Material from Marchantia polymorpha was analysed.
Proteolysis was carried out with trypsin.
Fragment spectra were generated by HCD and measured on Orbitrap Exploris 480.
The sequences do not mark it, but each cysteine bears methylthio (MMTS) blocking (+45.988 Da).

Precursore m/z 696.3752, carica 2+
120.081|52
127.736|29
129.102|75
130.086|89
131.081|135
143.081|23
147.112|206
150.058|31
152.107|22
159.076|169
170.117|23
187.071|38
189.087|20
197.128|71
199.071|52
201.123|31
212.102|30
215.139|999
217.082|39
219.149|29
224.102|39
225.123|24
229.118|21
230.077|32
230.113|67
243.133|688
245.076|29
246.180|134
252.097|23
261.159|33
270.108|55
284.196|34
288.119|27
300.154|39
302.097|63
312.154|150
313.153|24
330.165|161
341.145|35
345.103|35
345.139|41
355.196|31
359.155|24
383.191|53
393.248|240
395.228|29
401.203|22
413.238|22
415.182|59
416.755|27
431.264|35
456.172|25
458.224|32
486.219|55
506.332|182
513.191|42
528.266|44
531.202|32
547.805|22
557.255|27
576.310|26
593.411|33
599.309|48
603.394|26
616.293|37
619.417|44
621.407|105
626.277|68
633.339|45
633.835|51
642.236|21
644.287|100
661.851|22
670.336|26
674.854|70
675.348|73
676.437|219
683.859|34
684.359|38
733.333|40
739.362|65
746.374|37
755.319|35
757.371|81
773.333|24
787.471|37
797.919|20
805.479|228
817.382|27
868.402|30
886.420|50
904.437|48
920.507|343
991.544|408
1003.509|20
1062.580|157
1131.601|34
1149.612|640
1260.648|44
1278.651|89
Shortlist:
1. LESAADEGLLFVK (0.99)
Modified residues: none; Elemental formula: C63H102N14O21; Protein match: Lipoyl-binding domain-containing protein (AXG93_1335s1120, A0A176W7L6); Location: 204-216; Residues whose order the peaks leave open: none
Assignments:
  120.081 immonium F
  129.102 y1-H2O
  130.086 y1-NH3
  131.081 int SA-CO
  143.081 int AA
  147.112 y1
  159.076 int SA
  187.071 int AD
  189.087 int ES-CO
  199.071 int ES-H2O
  212.102 int SAA-H2O
  215.139 a2
  217.082 int ES
  225.123 b2-H2O
  230.113 int SAA
  243.133 b2
  245.076 int DE
  246.180 y2
  261.159 int LF
  270.108 int ESA-H2O
  284.196 int GLL
  288.119 int ESA
  300.154 int EGL
  302.097 int DEG
  312.154 b3-H2O
  330.165 b3
  345.139 int SAAD
  359.155 int ESAA
  383.191 b4-H2O
  393.248 y3
  401.203 b4
  413.238 int EGLL
  415.182 int DEGL
  431.264 int GLLF
  506.332 y4
  619.417 y5
  676.437 y6
  755.319 b8-H2O
  773.333 b8
  787.471 y7-H2O
  805.479 y7
  868.402 b9-H2O
  886.420 b9
  920.507 y8
  991.544 y9
  1062.580 y10
  1131.601 y11-H2O
  1149.612 y11
  1260.648 y12-H2O
  1278.651 y12